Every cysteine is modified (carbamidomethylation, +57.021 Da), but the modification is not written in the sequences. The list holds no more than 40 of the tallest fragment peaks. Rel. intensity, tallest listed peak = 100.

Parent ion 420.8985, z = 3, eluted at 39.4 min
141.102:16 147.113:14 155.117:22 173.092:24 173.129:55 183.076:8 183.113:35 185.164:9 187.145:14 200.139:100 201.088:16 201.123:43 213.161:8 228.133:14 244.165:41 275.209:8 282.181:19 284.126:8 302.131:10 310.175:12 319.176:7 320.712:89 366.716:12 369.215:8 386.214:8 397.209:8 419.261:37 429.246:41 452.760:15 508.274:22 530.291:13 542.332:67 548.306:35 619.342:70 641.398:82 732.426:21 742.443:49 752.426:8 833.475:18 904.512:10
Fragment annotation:
- a2, 200.139
- y6, 619.342
- y4, 419.261
- y5, 548.306
- y10-H2O^2, 508.274
- y7, 732.426
- y8, 833.475
- y9^2, 452.760
- b2, 228.133
- y1, 147.113
- y5-H2O, 530.291
- y7^2, 366.716
- y6^2, 310.175
- y9, 904.512
- y2, 275.209
Proposed peptide: NIEATIAEGSKK (0.99)
PTMs: none
Precursor mass error: +1.2 ppm
Share of listed intensity explained: 37%
Protein's organism: Hypsibius exemplaris
Observed mass: 1259.674 Da

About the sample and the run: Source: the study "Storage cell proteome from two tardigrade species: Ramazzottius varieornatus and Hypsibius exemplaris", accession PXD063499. Species listed for the study: Ramazzottius varieornatus and Hypsibius exemplaris. Proteolytic enzyme: trypsin. Peptides were fragmented with HCD and the spectra were recorded on Orbitrap Exploris 480.